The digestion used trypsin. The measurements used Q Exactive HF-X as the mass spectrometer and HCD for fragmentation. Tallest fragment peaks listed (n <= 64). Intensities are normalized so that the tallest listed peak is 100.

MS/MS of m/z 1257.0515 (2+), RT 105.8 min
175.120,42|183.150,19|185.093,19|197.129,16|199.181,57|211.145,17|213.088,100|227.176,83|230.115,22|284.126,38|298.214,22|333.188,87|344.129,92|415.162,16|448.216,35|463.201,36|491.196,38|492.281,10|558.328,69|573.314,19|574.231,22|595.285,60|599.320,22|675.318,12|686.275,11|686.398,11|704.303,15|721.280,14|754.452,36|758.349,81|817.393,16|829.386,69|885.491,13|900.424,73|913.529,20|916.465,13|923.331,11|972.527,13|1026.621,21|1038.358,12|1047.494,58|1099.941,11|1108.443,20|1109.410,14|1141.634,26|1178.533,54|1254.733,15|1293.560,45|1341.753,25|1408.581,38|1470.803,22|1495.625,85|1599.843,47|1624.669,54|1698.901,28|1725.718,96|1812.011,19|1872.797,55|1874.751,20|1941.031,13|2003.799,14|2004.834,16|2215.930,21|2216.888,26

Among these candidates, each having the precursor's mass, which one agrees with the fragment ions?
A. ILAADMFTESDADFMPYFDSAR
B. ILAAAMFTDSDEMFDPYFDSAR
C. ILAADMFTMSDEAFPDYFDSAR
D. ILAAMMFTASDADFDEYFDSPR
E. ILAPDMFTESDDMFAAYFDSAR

E fits best.

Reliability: 0.99
Fragment ions: 175.120 is y1, 185.093 is internal-PD-CO, 199.181 is a2, 213.088 is internal-PD, 227.176 is b2, 284.126 is internal-APD, 298.214 is b3, 333.188 is y3, 344.129 is internal-PDM, 448.216 is y4, 491.196 is internal-PDMF, 492.281 is b5-H2O, 595.285 is y5, 758.349 is y6, 829.386 is y7, 900.424 is y8, 1047.494 is y9, 1099.941 is y19-NH3++, 1178.533 is y10, 1293.560 is y11, 1408.581 is y12, 1495.625 is y13, 1624.669 is y14, 1725.718 is y15, 1872.797 is y16